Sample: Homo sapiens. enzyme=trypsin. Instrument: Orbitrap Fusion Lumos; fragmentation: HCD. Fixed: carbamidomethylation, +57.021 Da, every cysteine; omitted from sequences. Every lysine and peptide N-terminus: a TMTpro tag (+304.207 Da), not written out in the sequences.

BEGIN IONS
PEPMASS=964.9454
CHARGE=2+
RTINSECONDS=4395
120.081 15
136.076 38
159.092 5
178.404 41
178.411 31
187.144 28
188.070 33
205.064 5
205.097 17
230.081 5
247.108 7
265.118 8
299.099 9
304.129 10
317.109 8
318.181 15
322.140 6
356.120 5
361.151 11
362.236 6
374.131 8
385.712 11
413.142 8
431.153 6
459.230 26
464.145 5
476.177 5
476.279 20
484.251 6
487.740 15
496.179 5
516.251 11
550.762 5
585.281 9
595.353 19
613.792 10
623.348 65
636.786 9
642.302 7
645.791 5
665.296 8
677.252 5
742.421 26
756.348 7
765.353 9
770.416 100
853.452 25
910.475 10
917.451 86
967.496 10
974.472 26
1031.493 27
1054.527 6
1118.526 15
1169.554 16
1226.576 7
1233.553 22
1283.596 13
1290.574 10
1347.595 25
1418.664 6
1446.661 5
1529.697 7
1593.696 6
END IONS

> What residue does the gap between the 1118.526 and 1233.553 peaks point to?
It works out to 115.027, which fits aspartate (D) (residue mass 115.027).

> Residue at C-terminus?
W (tryptophan).

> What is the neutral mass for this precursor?
Neutral mass: 1927.876 Da; formula: (m/z − 1.00728) × 2.

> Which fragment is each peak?
mz,ion
205.097,y1+
318.181,y2+
362.236,b1+
476.279,b2+
623.348,b3+
770.416,b4+
917.451,b5+
974.472,b6+
1031.493,b7+
1118.526,b8+
1233.553,b9+
1290.574,b10+
1347.595,b11+
853.452,b5-CH4SO+
910.475,b6-CH4SO+
967.496,b7-CH4SO+
1054.527,b8-CH4SO+
1169.554,b9-CH4SO+
1226.576,b10-CH4SO+
1283.596,b11-CH4SO+
1446.661,b12-CH4SO+
1593.696,b13-H2O+
595.353,a3+
742.421,a4+
205.064,internal M(ox)G
247.108,internal YT-H2O
265.118,internal YT
304.129,internal GYT-H2O
317.109,internal GGSD
322.140,internal GYT
120.081,imm. F
136.076,imm. Y
159.092,imm. W

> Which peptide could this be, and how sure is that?
GNFFM(ox)GGSDGGYTIW
Certainty: 99%
Alternative assignments: none found

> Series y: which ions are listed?
y1 and y2.

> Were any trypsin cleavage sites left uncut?
It has none.

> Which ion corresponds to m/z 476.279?
Ion b2+ is the peak at m/z 476.279: the first 2 residues (GN), charge 1+.